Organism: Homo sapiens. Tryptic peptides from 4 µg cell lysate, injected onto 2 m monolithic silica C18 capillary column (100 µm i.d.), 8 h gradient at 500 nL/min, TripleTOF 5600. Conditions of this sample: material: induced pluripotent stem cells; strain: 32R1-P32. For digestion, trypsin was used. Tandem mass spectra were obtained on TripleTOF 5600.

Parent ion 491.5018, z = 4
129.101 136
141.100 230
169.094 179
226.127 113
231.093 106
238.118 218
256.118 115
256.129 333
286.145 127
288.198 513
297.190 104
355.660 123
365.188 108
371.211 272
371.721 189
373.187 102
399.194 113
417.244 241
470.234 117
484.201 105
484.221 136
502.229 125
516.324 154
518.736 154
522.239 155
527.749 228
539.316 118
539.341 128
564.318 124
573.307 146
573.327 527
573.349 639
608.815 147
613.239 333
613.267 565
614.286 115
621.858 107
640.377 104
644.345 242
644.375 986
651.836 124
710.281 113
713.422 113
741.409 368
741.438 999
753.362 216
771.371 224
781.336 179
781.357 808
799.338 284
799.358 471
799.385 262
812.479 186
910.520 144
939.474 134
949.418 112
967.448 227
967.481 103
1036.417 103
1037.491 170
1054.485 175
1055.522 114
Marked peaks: 238.118 = int(PAS-H2O) | 256.129 = int(PAS) | 288.198 = y2 | 355.660 = b6-H2O^2 | 371.211 = y7^2 | 417.244 = y3 | 470.234 = int(SREP) | 484.221 = b9^2 | 502.229 = b4 | 518.736 = b10-H2O^2 | 527.749 = b10^2 | 573.327 = y5 | 613.267 = b5-H2O | 644.375 = y6 | 741.438 = y7 | 781.357 = b7-H2O | 799.358 = b7 | 967.448 = b9 | 1054.485 = b10
Candidate peptides:
1) EESREPAPASPAPAGVEIR (secure)
Error: -1.3 ppm
Matched intensity: 50%
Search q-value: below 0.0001
Protein match: Isoform LCRMP-4 of Dihydropyrimidinase-related protein 3 (DPYSL3, Q14195-2)
Protein's organism: Homo sapiens
Observed mass: 1961.978 Da
Order not shown by the fragments: E1-R4, E5-A7, P8-A9, P11-A12, G15-V16, I18-R19